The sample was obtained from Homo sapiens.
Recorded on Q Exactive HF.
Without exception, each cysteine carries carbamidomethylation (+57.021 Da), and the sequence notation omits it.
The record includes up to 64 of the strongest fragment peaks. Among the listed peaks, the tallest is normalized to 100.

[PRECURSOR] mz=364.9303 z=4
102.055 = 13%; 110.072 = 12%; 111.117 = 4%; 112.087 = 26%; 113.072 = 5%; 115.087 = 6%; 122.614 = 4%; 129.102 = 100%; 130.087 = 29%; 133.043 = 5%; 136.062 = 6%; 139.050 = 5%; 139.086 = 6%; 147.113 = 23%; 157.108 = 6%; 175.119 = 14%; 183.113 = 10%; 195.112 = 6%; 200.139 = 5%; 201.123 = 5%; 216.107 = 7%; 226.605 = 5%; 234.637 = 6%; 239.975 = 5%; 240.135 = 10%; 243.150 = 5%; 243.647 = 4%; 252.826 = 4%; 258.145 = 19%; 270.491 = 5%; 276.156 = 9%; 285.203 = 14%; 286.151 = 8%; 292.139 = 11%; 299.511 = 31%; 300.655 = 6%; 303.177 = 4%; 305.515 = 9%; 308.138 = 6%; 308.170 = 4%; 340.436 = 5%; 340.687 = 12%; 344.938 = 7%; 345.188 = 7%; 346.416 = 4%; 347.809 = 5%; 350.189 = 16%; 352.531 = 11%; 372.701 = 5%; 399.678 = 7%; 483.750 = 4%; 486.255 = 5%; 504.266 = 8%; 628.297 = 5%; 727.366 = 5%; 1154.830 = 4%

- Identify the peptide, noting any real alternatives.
  RKS[Phospho]NCVKEVEK, probability 99%

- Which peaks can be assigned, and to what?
  102.055 imm E; 112.087 imm R-NH3; 129.102 y1-H2O; 130.087 y1-NH3; 133.043 imm C(cam); 147.113 y1; 226.605 b3^2; 234.637 b4-H3PO4^2; 258.145 y2-H2O; 276.156 y2; 285.203 b2; 308.170 y5-NH3^2; 340.436 parent-H3PO4^4; 486.255 y4-H2O; 504.266 y4; 628.297 b5-H3PO4; 727.366 b6-H3PO4